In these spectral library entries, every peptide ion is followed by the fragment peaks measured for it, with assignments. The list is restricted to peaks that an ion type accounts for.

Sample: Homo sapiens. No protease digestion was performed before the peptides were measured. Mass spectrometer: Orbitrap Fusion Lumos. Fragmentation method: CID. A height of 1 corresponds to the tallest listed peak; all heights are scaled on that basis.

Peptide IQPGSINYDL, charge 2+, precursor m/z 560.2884
[242.150,0.10] "b2";
[247.128,0.17] "y2";
[278.112,0.03] "int. NY";
[279.097,0.07] "int. YD";
[393.139,0.07] "int. NYD";
[396.224,0.03] "b4";
[410.191,0.25] "y3";
[465.245,0.02] "b5-H2O";
[483.255,0.26] "b5";
[506.225,0.06] "y4-H2O";
[524.235,0.88] "y4";
[578.330,0.07] "b6-H2O";
[596.339,1.00] "b6";
[637.318,0.20] "y5";
[710.383,0.34] "b7";
[724.350,0.06] "y6";
[855.432,0.03] "b8-H2O";
[860.415,0.08] "y8-H2O";
[873.445,0.40] "b8";
[878.420,0.13] "y8";
[971.443,0.03] "b9-NH3";
[988.470,0.32] "b9"
Estimated confidence: 0.99

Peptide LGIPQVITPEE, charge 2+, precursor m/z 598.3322
[284.196,0.02] "b3";
[374.155,0.22] "y3";
[475.203,1.00] "y4";
[509.307,0.04] "b5";
[608.374,0.06] "b6";
[687.356,0.04] "y6";
[721.460,0.96] "b7";
[822.508,0.19] "b8";
[912.466,0.14] "y8";
[1048.600,0.03] "b10"
Estimated confidence: 0.99

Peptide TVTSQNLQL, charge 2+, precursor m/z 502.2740
[173.128,0.11] "a2";
[201.123,0.06] "b2";
[242.150,0.22] "y2-H2O";
[243.133,0.15] "y2-NH3";
[260.160,0.27] "y2";
[302.170,0.10] "b3";
[356.193,0.11] "int. QNL";
[373.243,0.20] "y3";
[389.202,0.05] "b4";
[487.286,0.19] "y4";
[517.261,0.30] "b5";
[631.304,0.23] "b6";
[702.380,0.13] "y6";
[726.379,0.13] "b7-H2O";
[744.388,0.56] "b7";
[786.401,0.06] "y7-NH3";
[803.423,0.24] "y7";
[854.440,0.14] "b8-H2O";
[855.419,0.18] "b8-NH3";
[872.447,1.00] "b8"
Estimated confidence: 0.99